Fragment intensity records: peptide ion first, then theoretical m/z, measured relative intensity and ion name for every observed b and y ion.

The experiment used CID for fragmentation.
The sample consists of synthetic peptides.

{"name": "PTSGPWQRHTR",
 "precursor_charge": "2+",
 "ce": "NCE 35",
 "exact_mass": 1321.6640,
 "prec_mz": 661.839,
 "ms2": {"199.108": [4, "b2"],"276.167": [24, "y2"],"286.140": [3, "b3"],"343.161": [7, "b4"],"349.196": [1, "y5^2+"],"413.226": [100, "y3"],"440.214": [5, "b5"],"442.236": [1, "y6^2+"],"455.730": [4, "b8^2+"],"490.762": [30, "y7^2+"],"519.273": [41, "y8^2+"],"524.260": [36, "b9^2+"],"562.789": [48, "y9^2+"],"569.327": [14, "y4"],"574.783": [40, "b10^2+"],"613.313": [74, "y10^2+"],"626.293": [20, "b6"],"697.385": [8, "y5"],"754.352": [19, "b7"],"883.465": [5, "y6"],"910.453": [72, "b8"],"980.517": [4, "y7"],"1037.539": [2, "y8"],"1047.512": [27, "b9"],"1124.571": [2, "y9"],"1148.560": [53, "b10"]}}

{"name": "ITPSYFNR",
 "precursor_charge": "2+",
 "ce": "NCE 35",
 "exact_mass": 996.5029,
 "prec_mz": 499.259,
 "ms2": {"175.119": [1, "y1"],"215.139": [10, "b2"],"289.162": [1, "y2"],"312.192": [1, "b3"],"343.666": [1, "y5^2+"],"392.193": [100, "y6^2+"],"399.224": [1, "b4"],"436.230": [1, "y3"],"442.717": [1, "y7^2+"],"562.287": [1, "b5"],"599.294": [1, "y4"],"686.326": [1, "y5"],"709.356": [1, "b6"],"783.378": [35, "y6"],"823.398": [1, "b7"],"884.426": [1, "y7"]}}

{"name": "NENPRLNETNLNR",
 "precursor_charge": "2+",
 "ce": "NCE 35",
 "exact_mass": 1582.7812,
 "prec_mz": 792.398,
 "ms2": {"244.093": [4, "b2"],"289.162": [3, "y2"],"358.136": [4, "b3"],"402.246": [4, "y3"],"419.712": [2, "b7^2+"],"430.715": [3, "y7^2+"],"455.188": [2, "b4"],"487.257": [2, "y8^2+"],"516.289": [8, "y4"],"565.307": [7, "y9^2+"],"611.290": [7, "b5"],"613.834": [22, "y10^2+"],"617.337": [43, "y5"],"648.321": [7, "b11^2+"],"670.855": [100, "y11^2+"],"705.342": [3, "b12^2+"],"724.374": [8, "b6"],"735.376": [10, "y12^2+"],"746.379": [10, "y6"],"838.417": [6, "b7"],"860.422": [15, "y7"],"967.459": [33, "b8"],"973.506": [26, "y8"],"1068.507": [6, "b9"],"1182.550": [10, "b10"],"1226.660": [1, "y10"],"1295.634": [8, "b11"],"1340.703": [1, "y11"],"1409.677": [18, "b12"]}}

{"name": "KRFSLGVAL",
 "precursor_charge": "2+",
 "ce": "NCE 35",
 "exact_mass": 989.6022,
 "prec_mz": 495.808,
 "ms2": {"203.139": [30, "y2"],"260.156": [1, "b4^2+"],"285.203": [10, "b2"],"302.207": [2, "y3"],"316.698": [3, "b5^2+"],"345.208": [3, "b6^2+"],"359.229": [2, "y4"],"394.742": [52, "b7^2+"],"430.261": [100, "b8^2+"],"432.272": [3, "b3"],"519.304": [3, "b4"],"559.345": [1, "y6"],"632.388": [24, "b5"],"689.409": [10, "b6"],"706.413": [9, "y7"],"788.478": [53, "b7"],"859.515": [13, "b8"],"862.515": [20, "y8"]}}

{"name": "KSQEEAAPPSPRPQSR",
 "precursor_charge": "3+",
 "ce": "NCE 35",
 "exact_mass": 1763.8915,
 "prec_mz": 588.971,
 "ms2": {"175.119": [1, "y1"],"216.134": [2, "b2"],"237.121": [1, "b4^2+"],"244.135": [1, "y4^2+"],"262.151": [1, "y2"],"322.185": [1, "y5^2+"],"337.161": [1, "b6^2+"],"344.193": [1, "b3"],"370.712": [1, "y6^2+"],"390.210": [1, "y3"],"414.228": [1, "y7^2+"],"421.206": [1, "b8^2+"],"462.754": [2, "y8^2+"],"469.733": [1, "b9^2+"],"473.235": [1, "b4"],"487.262": [3, "y4"],"511.281": [33, "y9^2+"],"513.249": [1, "b10^2+"],"546.799": [9, "y10^2+"],"561.775": [2, "b11^2+"],"582.318": [28, "y11^2+"],"602.278": [1, "b5"],"639.826": [1, "b12^2+"],"643.363": [1, "y5"],"646.839": [16, "y12^2+"],"673.315": [2, "b6"],"688.352": [1, "b13^2+"],"711.360": [27, "y13^2+"],"740.416": [1, "y6"],"744.352": [7, "b7"],"752.381": [1, "b14^2+"],"775.390": [26, "y14^2+"],"795.897": [2, "b15^2+"],"818.906": [100, "y15^2+"],"827.448": [1, "y7"],"841.405": [1, "b8"],"924.501": [1, "y8"],"938.458": [1, "b9"],"1021.554": [1, "y9"],"1025.490": [1, "b10"],"1092.591": [1, "y10"],"1122.543": [1, "b11"],"1163.628": [1, "y11"],"1278.644": [1, "b12"],"1375.696": [1, "b13"]}}

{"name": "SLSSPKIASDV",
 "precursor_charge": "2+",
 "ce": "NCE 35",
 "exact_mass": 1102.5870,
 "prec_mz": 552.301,
 "ms2": {"201.123": [25, "b2"],"233.113": [16, "y2"],"288.155": [6, "b3"],"320.145": [11, "y3"],"357.213": [14, "b7^2+"],"365.211": [3, "y7^2+"],"375.187": [6, "b4"],"391.182": [8, "y4"],"392.732": [1, "b8^2+"],"408.727": [1, "y8^2+"],"436.248": [1, "b9^2+"],"452.243": [8, "y9^2+"],"472.240": [1, "b5"],"493.761": [69, "b10^2+"],"504.266": [3, "y5"],"508.785": [1, "y10^2+"],"600.335": [4, "b6"],"632.361": [1, "y6"],"713.419": [16, "b7"],"729.414": [38, "y7"],"784.456": [31, "b8"],"816.446": [18, "y8"],"871.488": [38, "b9"],"903.478": [100, "y9"],"986.515": [41, "b10"]}}

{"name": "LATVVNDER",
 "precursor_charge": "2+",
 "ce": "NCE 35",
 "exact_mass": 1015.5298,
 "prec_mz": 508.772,
 "ms2": {"175.119": [2, "y1"],"185.128": [15, "b2"],"286.176": [13, "b3"],"304.162": [33, "y2"],"316.654": [1, "y5^2+"],"366.188": [1, "y6^2+"],"385.245": [14, "b4"],"416.712": [47, "y7^2+"],"419.188": [6, "y3"],"484.313": [14, "b5"],"533.231": [46, "y4"],"598.356": [3, "b6"],"632.300": [100, "y5"],"713.383": [15, "b7"],"731.368": [27, "y6"],"832.416": [64, "y7"],"842.425": [2, "b8"],"903.453": [4, "y8"]}}

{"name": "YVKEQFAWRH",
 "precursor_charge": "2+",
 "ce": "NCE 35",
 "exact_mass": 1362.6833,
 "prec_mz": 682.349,
 "ms2": {"263.139": [4, "b2"],"312.178": [11, "y2"],"324.671": [1, "b5^2+"],"358.685": [1, "y5^2+"],"391.234": [4, "b3"],"398.205": [1, "b6^2+"],"422.714": [1, "y6^2+"],"487.236": [5, "y7^2+"],"498.257": [18, "y3"],"520.277": [22, "b4"],"551.283": [100, "y8^2+"],"569.294": [27, "y4"],"600.817": [11, "y9^2+"],"604.814": [22, "b9^2+"],"648.335": [7, "b5"],"716.363": [25, "y5"],"795.404": [8, "b6"],"844.421": [37, "y6"],"866.441": [9, "b7"],"973.464": [48, "y7"],"1052.520": [10, "b8"],"1101.559": [17, "y8"],"1208.621": [41, "b9"]}}

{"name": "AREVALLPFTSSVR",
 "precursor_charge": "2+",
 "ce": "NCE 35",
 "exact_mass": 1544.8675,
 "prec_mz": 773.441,
 "ms2": {"228.146": [3, "b2"],"274.187": [1, "y2"],"357.188": [8, "b3"],"361.219": [2, "y3"],"377.235": [1, "b7^2+"],"397.214": [3, "y7^2+"],"425.761": [2, "b8^2+"],"448.251": [3, "y4"],"456.257": [4, "b4"],"499.295": [3, "b9^2+"],"510.298": [9, "y9^2+"],"527.294": [8, "b5"],"549.299": [5, "y5"],"593.335": [1, "b11^2+"],"595.351": [4, "y11^2+"],"640.378": [24, "b6"],"686.385": [1, "b13^2+"],"696.367": [4, "y6"],"737.922": [7, "y13^2+"],"753.462": [71, "b7"],"793.420": [100, "y7"],"850.515": [2, "b8"],"906.504": [46, "y8"],"997.583": [12, "b9"],"1019.588": [32, "y9"],"1090.625": [36, "y10"],"1098.631": [6, "b10"],"1185.663": [4, "b11"],"1189.694": [27, "y11"],"1272.695": [7, "b12"],"1318.737": [37, "y12"],"1371.763": [13, "b13"]}}

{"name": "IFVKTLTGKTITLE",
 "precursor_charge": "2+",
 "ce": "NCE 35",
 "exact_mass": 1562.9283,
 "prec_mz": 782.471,
 "ms2": {"261.145": [40, "y2"],"261.160": [40, "b2"],"360.228": [19, "b3"],"362.192": [12, "y3"],"381.224": [1, "y7^2+"],"402.255": [1, "b7^2+"],"475.276": [5, "y4"],"488.290": [13, "y9^2+"],"488.323": [13, "b4"],"494.813": [3, "b9^2+"],"538.814": [1, "y10^2+"],"545.337": [6, "b10^2+"],"576.324": [9, "y5"],"589.371": [30, "b5"],"601.879": [37, "b11^2+"],"602.861": [23, "y11^2+"],"652.395": [94, "y12^2+"],"652.403": [94, "b12^2+"],"702.455": [55, "b6"],"704.419": [14, "y6"],"708.945": [98, "b13^2+"],"725.929": [11, "y13^2+"],"761.440": [70, "y7"],"803.503": [61, "b7"],"860.524": [20, "b8"],"862.488": [81, "y8"],"975.572": [53, "y9"],"988.619": [35, "b9"],"1076.620": [100, "y10"],"1089.667": [13, "b10"],"1202.751": [67, "b11"],"1204.715": [25, "y11"],"1303.783": [30, "y12"],"1303.798": [30, "b12"],"1416.882": [3, "b13"],"1450.852": [1, "y13"]}}

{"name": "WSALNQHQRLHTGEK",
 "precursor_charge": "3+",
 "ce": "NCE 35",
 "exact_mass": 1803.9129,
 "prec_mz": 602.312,
 "ms2": {"217.616": [1, "y4^2+"],"274.119": [6, "b2"],"276.155": [2, "y2"],"286.145": [1, "y5^2+"],"333.177": [3, "y3"],"345.156": [3, "b3"],"419.204": [2, "b7^2+"],"420.738": [3, "y7^2+"],"434.225": [5, "y4"],"458.240": [2, "b4"],"483.233": [1, "b8^2+"],"484.767": [11, "y8^2+"],"553.297": [16, "y9^2+"],"561.284": [4, "b9^2+"],"571.283": [13, "y5"],"572.283": [8, "b5"],"617.326": [5, "y10^2+"],"617.826": [5, "b10^2+"],"674.347": [29, "y11^2+"],"684.367": [6, "y6"],"686.355": [6, "b11^2+"],"700.341": [3, "b6"],"730.889": [33, "y12^2+"],"736.879": [5, "b12^2+"],"765.390": [5, "b13^2+"],"766.408": [100, "y13^2+"],"809.924": [79, "y14^2+"],"829.911": [27, "b14^2+"],"837.400": [5, "b7"],"840.469": [2, "y7"],"965.459": [1, "b8"],"968.527": [2, "y8"],"1105.586": [1, "y9"],"1121.560": [1, "b9"],"1234.644": [1, "b10"]}}